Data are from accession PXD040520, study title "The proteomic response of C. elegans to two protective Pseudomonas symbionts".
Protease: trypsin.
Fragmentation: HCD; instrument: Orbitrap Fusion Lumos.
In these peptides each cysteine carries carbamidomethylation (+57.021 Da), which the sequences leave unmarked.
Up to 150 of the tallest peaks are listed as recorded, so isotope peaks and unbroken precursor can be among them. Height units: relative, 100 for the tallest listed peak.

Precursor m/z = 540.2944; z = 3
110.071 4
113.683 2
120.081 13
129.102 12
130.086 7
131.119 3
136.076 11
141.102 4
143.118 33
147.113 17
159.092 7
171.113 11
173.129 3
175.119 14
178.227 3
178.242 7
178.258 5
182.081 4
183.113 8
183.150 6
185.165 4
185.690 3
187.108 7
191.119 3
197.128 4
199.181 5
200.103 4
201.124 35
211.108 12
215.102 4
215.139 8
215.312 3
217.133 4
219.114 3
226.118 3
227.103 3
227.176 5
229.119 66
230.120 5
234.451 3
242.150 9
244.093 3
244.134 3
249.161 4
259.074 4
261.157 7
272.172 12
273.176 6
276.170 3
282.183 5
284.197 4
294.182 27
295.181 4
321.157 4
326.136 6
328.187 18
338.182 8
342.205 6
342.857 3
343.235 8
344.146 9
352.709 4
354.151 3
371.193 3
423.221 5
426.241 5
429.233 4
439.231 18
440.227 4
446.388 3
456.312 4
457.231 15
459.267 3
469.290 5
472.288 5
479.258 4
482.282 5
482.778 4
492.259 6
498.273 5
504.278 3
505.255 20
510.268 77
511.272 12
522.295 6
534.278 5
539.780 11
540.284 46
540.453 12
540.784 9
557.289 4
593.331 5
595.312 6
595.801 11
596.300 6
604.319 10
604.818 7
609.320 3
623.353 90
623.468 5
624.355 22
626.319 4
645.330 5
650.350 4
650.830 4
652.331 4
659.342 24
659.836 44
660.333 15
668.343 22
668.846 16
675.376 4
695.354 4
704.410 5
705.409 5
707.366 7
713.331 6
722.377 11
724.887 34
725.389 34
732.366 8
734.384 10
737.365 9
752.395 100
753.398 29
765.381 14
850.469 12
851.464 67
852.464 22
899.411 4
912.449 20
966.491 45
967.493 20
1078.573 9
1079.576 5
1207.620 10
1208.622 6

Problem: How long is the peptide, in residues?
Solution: 14 residues in total.

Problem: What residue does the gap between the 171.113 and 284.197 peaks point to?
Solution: Gap: 113.084 | Match: leucine or isoleucine (L/I) | Residue mass: 113.084

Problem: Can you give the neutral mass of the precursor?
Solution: The expression (m/z − 1.00728) × 3 evaluates to 1617.861 Da.

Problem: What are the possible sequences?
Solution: {"GLIQEDLKEAVEFK": "99%"}

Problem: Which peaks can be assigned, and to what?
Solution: b7-17 = 752.395, y11-17^2+ = 659.836, y12^2+ isotope = 725.389, y12^2+ = 724.887, a2 = 143.118, b7-17 isotope = 753.398, y2 = 294.182, y11-18^2+ = 659.342, y11^2+ = 668.343, y1 = 147.113, y11^2+ isotope = 668.846, y11-17^2+ isotope = 660.333, immonium F = 120.081, y7 = 850.469, y1-18 = 129.102, b2 = 171.113, y10-17^2+ = 595.801, y6 = 722.377, y10 = 1207.620, y10^2+ = 604.319, y9 = 1078.573, y10^2+ isotope = 604.818, y1-17 = 130.086, y10-18^2+ = 595.312, y4 = 522.295, y10-17^2+ isotope = 596.300, y10 isotope = 1208.622, y5 = 593.331, y8^2+ = 482.282, y9 isotope = 1079.576, y3 = 423.221, b3 = 284.197, y2-18 = 276.170, internal-IQE = 371.193, y4-18 = 504.278

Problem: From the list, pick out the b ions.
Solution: b2 and b3.

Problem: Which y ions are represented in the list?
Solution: y1, y2, y3, y4, y5, y6, y7, y8, y9, y10, y11 and y12.